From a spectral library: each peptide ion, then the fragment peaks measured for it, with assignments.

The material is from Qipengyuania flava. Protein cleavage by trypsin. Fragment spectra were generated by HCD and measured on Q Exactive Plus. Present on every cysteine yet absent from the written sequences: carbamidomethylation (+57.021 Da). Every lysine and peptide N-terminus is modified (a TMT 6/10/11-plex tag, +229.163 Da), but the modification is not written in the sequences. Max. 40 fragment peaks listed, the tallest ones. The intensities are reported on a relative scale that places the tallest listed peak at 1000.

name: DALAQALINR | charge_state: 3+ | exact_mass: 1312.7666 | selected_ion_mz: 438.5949
#MZ;Abund;assignment
101.071;199;imm Q
116.071;34;
120.081;88;
155.081;35;
157.133;71;int(AL-CO)
158.092;52;y_1-NH3+
175.119;280;y_1+
183.076;33;
185.128;49;int(AL)
199.180;52;
200.103;87;int(AQ)
230.169;130;cleaved tag
255.108;44;
272.135;164;y_2-NH3+
289.161;171;y_2+
300.680;73;
343.253;45;
345.196;154;b_1+
348.711;65;
385.216;57;y_3-NH3+
388.238;137;a_2+
402.245;424;y_3+
415.235;39;
416.233;633;b_2+
501.322;144;a_3+
515.329;381;y_4+
528.314;59;
529.317;1000;b_3+
543.370;43;
572.360;47;a_4+
586.366;466;y_5+
600.354;484;b_4+
617.380;54;
628.386;39;
645.374;55;
662.359;54;
697.399;187;y_6-NH3+
714.425;105;y_6+
728.414;161;b_5+
799.444;53;b_6+
Confidence: secure